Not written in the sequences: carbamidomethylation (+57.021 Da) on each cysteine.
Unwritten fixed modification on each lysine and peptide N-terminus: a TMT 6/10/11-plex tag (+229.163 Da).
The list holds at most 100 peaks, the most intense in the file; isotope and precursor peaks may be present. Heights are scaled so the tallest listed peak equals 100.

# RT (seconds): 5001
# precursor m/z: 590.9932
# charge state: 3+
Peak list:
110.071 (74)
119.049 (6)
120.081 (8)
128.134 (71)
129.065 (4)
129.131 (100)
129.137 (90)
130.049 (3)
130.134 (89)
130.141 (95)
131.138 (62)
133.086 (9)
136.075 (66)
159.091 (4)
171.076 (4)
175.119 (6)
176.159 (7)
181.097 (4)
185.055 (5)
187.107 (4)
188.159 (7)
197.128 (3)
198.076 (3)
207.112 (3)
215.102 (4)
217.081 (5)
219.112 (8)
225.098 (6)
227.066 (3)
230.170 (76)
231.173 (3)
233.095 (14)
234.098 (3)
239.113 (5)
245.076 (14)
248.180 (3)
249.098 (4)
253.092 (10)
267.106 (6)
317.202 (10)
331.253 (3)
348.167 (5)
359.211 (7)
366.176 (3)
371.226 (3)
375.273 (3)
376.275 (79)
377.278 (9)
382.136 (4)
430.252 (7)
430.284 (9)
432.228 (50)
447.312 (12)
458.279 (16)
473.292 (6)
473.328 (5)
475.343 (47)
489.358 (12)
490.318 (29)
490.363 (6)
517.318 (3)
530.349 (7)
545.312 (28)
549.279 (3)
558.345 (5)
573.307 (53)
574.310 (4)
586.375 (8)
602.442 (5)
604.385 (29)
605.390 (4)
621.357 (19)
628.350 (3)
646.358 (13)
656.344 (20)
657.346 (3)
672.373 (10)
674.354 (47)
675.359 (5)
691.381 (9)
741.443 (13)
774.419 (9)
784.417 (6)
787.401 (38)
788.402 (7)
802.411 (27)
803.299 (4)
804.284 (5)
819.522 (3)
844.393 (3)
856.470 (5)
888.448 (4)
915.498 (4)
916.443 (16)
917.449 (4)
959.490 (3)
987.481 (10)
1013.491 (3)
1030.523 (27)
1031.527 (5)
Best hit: SDLEQLDHEVK, probability 0.99
Matched intensity: 68% | Bond coverage: 10 of 10 | Source protein: Microtubule-actin cross-linking factor 1, isoforms 1/2/3/4/5 (MACF1, Q9UPN3) | Protein positions: 4736-4746 | Protein's organism: Homo sapiens | Order taken from the database: none
Peak assignments: 376.275 = y1, 475.343 = y2, 604.385 = y3, 741.443 = y4, 371.226 = y4^2, 856.470 = y5, 317.202 = b1, 432.228 = b2, 545.312 = b3, 674.354 = b4, 802.411 = b5, 915.498 = b6, 1030.523 = b7, 586.375 = y3-18, 656.344 = b4-18, 1013.491 = b7-17, 517.318 = a3, 646.358 = a4, 774.419 = a5, 225.098 = internal DH-28, 239.113 = internal HE-28, 249.098 = internal HE-18, 253.092 = internal DH, 267.106 = internal HE, 366.176 = internal LDH, 382.136 = internal DHE, 110.071 = immonium H, 230.170 = intact tag, 128.134 = reporter, 129.131 = reporter, 129.137 = reporter, 130.134 = reporter, 130.141 = reporter, 131.138 = reporter, 231.173 = intact tag 13C, 377.278 = y1 13C, 605.390 = y3 13C, 657.346 = b4-18 13C, 675.359 = b4 13C, 1031.527 = b7 13C

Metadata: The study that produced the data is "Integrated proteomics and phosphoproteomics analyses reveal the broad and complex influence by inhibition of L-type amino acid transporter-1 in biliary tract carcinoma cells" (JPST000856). The sample derives from Homo sapiens. Sample details: strain: KKU-100; material: biliary tract cancer cells; extract: whole proteome. Cleavage enzyme: trypsin. The instrument was Q Exactive.